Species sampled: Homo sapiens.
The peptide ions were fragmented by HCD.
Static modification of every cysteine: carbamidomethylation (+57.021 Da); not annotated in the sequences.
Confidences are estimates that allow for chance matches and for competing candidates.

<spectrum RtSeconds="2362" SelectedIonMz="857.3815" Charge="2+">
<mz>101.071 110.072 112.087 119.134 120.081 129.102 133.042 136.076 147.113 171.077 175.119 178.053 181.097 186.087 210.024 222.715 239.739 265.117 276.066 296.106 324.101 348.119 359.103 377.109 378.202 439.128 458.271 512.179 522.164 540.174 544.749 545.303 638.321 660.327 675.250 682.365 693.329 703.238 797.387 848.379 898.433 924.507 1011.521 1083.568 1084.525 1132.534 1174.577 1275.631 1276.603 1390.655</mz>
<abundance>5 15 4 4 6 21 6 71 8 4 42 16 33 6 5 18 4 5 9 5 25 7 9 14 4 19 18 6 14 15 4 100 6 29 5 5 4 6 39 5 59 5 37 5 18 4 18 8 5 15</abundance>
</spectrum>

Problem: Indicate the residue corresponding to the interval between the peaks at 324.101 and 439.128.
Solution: The gap is 115.027, which matches aspartate (D), residue mass 115.027.

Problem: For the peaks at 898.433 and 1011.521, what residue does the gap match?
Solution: It works out to 113.088, which fits leucine or isoleucine (L/I) (residue mass 113.084).

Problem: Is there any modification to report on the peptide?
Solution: No reportable modification.

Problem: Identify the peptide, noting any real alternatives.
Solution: YCDTYLTHDSPSVR (confidence 0.99)

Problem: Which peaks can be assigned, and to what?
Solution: 110.072 [H immonium], 112.087 [R-NH3 immonium], 133.042 [C(cam) immonium], 136.076 [Y immonium], 175.119 [y1], 265.117 [internal-TY], 276.066 [internal-CD], 296.106 [a2], 324.101 [b2], 359.103 [internal-CDT-H2O], 377.109 [internal-CDT], 378.202 [internal-TYL], 439.128 [b3], 458.271 [y4], 512.179 [a4], 522.164 [b4-H2O], 540.174 [b4], 545.303 [y5], 638.321 [y11^2+], 660.327 [y6], 703.238 [b5], 797.387 [y7], 848.379 [prec-H2O^2+], 898.433 [y8], 1011.521 [y9], 1174.577 [y10], 1275.631 [y11], 1390.655 [y12]